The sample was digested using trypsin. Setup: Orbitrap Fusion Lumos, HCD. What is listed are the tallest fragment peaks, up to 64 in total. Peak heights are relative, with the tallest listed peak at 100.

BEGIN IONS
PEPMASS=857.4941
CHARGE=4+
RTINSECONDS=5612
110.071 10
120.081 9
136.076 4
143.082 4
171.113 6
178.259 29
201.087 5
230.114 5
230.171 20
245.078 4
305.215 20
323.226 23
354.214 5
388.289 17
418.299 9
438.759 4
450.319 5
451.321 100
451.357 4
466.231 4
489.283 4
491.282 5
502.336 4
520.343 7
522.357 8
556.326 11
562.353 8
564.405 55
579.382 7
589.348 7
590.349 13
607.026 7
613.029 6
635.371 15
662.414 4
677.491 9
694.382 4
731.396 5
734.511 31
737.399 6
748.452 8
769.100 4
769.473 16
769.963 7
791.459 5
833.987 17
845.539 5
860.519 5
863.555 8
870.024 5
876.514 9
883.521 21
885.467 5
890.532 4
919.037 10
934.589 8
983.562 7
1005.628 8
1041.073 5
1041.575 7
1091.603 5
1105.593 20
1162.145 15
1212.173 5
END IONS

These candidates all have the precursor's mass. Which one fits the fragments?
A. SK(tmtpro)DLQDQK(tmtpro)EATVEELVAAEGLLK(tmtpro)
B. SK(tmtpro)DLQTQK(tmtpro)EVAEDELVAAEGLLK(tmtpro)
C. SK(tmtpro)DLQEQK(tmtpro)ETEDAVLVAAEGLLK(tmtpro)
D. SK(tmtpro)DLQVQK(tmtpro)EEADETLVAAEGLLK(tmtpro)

Candidate B: SK(tmtpro)DLQTQK(tmtpro)EVAEDELVAAEGLLK(tmtpro). Number of matched b and y ions: 17 for A, 26 for B, 15 for C and 15 for D.

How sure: 99%
Peak identities: {"451.321": "y1", "564.405": "y2", "677.491": "y3", "734.511": "y4", "863.555": "y5", "934.589": "y6", "1005.628": "y7", "520.343": "b2", "635.371": "b3", "748.452": "b4", "876.514": "b5", "438.759": "b5 2+", "489.283": "b6 2+", "769.473": "b8 2+", "833.987": "b9 2+", "556.326": "b9 3+", "883.521": "b10 2+", "589.348": "b10 3+", "919.037": "b11 2+", "613.029": "b11 3+", "983.562": "b12 2+", "1041.073": "b13 2+", "694.382": "b13 3+", "1105.593": "b14 2+", "737.399": "b14 3+", "1162.145": "b15 2+", "845.539": "y5-H2O", "502.336": "b2-H2O", "143.082": "AA internal", "171.113": "VA internal", "201.087": "AE internal", "230.114": "QT internal", "245.078": "ED internal", "562.353": "K(tmtpro)E internal", "662.414": "TQK(tmtpro) internal", "791.459": "TQK(tmtpro)E internal", "305.215": "whole tag", "1041.575": "b13 2+ M+1"}